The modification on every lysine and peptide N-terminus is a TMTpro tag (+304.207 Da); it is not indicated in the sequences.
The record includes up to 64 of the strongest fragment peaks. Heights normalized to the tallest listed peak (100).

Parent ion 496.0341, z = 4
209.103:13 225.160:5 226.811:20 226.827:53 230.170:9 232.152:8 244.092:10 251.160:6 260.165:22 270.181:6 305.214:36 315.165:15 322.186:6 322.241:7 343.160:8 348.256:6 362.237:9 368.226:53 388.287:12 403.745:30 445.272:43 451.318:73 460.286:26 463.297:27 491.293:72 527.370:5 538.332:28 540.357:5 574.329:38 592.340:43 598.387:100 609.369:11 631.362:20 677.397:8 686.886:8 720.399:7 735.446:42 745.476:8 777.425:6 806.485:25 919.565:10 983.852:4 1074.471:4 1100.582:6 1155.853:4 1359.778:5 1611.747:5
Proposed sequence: WTQGEGVIAHFK
How sure: 99%
Modified residues: only the fixed ones; Chemical formula: C80[13C]14H143N19[15N]4O23; Theoretical neutral mass: 1980.1078 Da; Precursor error: -0.3 ppm; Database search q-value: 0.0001; Precursor neutral mass: 1980.107 Da; Residues the ladder does not order: G6-V7
Matched peaks:
209.103  internal AH
244.092  internal GEG
270.181  internal GVI
305.214  tag ion
322.186  internal IAH
343.160  internal GEGV
368.226  y3++
403.745  y4++
451.318  y1+
460.286  y5++
463.297  a1+
491.293  b1+
538.332  y7++
574.329  b2-H2O+
592.340  b2+
598.387  y2+
631.362  y9++
686.886  y10-NH3++
720.399  b3+
735.446  y3+
777.425  b4+
806.485  y4+
919.565  y5+

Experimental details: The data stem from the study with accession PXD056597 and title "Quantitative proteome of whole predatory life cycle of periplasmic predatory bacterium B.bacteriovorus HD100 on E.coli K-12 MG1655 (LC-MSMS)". The sample was sourced from Bdellovibrio bacteriovorus HD100. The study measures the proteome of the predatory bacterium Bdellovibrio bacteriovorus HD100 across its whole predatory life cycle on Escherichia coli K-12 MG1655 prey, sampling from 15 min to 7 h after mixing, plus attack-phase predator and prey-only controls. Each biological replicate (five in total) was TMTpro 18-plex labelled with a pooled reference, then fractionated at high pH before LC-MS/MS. Sample details: strain: HD100 and K-12 MG1655; material: cell pellet; genotype: wild type; medium: Ca/HEPES buffer. The protein sample was treated with trypsin for digestion. Source instrument: Orbitrap Fusion Lumos.